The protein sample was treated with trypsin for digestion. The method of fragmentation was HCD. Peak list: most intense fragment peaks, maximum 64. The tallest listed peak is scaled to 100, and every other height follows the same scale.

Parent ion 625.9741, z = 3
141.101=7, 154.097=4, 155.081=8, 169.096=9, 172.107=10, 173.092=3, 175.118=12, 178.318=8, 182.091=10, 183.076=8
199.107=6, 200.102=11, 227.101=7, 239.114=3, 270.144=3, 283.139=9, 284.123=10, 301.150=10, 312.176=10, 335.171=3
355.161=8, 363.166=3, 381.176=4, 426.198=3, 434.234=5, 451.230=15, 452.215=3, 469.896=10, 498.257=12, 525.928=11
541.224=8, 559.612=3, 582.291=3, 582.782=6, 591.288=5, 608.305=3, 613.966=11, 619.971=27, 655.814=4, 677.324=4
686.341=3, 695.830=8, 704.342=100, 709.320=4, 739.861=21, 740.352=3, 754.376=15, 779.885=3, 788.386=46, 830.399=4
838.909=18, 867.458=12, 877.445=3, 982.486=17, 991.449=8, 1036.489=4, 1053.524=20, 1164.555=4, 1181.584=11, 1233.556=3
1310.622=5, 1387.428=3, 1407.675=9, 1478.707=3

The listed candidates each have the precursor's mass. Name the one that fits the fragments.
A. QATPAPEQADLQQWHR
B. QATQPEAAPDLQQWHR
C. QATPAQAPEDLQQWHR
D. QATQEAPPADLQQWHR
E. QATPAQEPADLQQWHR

QATPAPEQADLQQWHR, candidate A. The number of matched b and y ions is 20 for A, 11 for B, 15 for C, 12 for D and 16 for E.

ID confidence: secure
Assigned peaks: 141.101 is internal-PA-CO, 155.081 is internal-AT-H2O, 169.096 is internal-PA, 172.107 is a2, 173.092 is internal-AT, 175.118 is y1, 182.091 is b2-H2O, 183.076 is b2-NH3, 199.107 is internal-TP, 200.102 is b2, 227.101 is internal-PE, 270.144 is internal-ATP, 283.139 is b3-H2O, 284.123 is b3-NH3, 301.150 is b3, 312.176 is y2, 355.161 is internal-PEQ, 381.176 is b4-NH3, 426.198 is internal-APEQ, 434.234 is y6^2, 451.230 is b5-H2O, 452.215 is b5-NH3, 498.257 is y3, 525.928 is y13^3, 541.224 is internal-PEQAD, 559.612 is y14^3, 582.291 is y9-H2O^2, 582.782 is y9-NH3^2, 591.288 is y9^2, 608.305 is y4-H2O, 619.971 is parent-H2O^3, 655.814 is y10^2, 677.324 is b7-H2O, 695.830 is y11-NH3^2, 704.342 is y11^2, 739.861 is y12^2, 754.376 is y5, 788.386 is y13^2, 830.399 is y14-NH3^2, 838.909 is y14^2, 867.458 is y6, 982.486 is y7, 991.449 is b10-H2O, 1036.489 is y8-NH3, 1053.524 is y8, 1164.555 is y9-NH3, 1181.584 is y9, 1310.622 is y10, 1407.675 is y11, 1478.707 is y12